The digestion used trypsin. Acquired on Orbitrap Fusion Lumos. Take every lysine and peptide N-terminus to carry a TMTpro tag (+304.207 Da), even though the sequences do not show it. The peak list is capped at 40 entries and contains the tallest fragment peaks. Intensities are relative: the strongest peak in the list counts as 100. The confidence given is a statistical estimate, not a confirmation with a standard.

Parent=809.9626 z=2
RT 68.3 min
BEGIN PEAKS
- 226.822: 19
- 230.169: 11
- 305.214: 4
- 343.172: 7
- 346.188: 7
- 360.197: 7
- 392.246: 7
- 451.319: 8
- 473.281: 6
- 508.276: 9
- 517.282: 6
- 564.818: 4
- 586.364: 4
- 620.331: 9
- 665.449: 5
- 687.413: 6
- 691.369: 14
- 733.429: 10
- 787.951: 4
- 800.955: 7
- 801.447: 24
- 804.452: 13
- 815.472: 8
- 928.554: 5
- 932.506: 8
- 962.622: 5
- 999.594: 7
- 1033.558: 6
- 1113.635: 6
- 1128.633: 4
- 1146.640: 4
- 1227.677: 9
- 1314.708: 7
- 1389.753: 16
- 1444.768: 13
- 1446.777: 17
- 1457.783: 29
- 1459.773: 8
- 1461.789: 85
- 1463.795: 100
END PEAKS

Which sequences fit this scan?
1. SNNALQTIINAR	high, 99%

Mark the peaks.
[(360.197, "y3"), (473.281, "y4"), (586.364, "y5"), (687.413, "y6"), (815.472, "y7"), (928.554, "y8"), (999.594, "y9"), (1113.635, "y10"), (1227.677, "y11"), (392.246, "b1"), (620.331, "b3"), (691.369, "b4"), (804.452, "b5"), (932.506, "b6"), (1033.558, "b7"), (1146.640, "b8"), (343.172, "y3-NH3"), (1128.633, "b8-H2O"), (800.955, "prec-H2O++"), (801.447, "prec-NH3++"), (305.214, "whole tag")]

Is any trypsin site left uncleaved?
No, none.

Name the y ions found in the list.
y3, y4, y5, y6, y7, y8, y9, y10 and y11.

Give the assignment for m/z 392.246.
The signal at m/z 392.246 is annotated b1: the first residue (S), charge 1+.